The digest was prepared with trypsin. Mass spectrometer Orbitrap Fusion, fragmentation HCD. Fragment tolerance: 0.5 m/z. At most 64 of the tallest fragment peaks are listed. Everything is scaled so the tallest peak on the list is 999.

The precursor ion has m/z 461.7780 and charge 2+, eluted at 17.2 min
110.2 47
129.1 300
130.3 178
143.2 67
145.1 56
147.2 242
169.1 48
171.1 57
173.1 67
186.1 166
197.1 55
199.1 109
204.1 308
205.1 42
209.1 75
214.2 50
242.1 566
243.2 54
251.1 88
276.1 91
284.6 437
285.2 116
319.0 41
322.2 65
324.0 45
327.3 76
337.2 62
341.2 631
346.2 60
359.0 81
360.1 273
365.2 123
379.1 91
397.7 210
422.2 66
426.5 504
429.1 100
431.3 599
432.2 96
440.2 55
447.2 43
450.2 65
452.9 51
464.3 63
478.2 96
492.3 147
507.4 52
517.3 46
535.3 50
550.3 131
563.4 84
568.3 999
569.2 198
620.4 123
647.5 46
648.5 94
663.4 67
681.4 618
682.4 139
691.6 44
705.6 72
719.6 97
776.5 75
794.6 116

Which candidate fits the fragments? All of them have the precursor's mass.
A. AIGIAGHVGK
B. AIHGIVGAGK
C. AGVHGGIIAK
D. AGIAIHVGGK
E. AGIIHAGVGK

Candidate E: AGIIHAGVGK.

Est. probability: 0.99
Explained peaks:
147.2  y(1)
204.1  y(2)
360.1  y(4)
431.3  y(5)
568.3  y(6)
284.6  y(6)++
681.4  y(7)
341.2  y(7)++
794.6  y(8)
397.7  y(8)++
426.5  y(9)++
129.1  b(2)
242.1  b(3)
492.3  b(5)
563.4  b(6)
620.4  b(7)
719.6  b(8)
776.5  b(9)
186.1  y(2)-H2O
663.4  y(7)-H2O
337.2  b(4)-H2O
214.2  a(3)
327.3  a(4)
464.3  a(5)
452.9  p-H2O++
110.2  Imm-H
432.2  y(5) 13C
569.2  y(6) 13C
682.4  y(7) 13C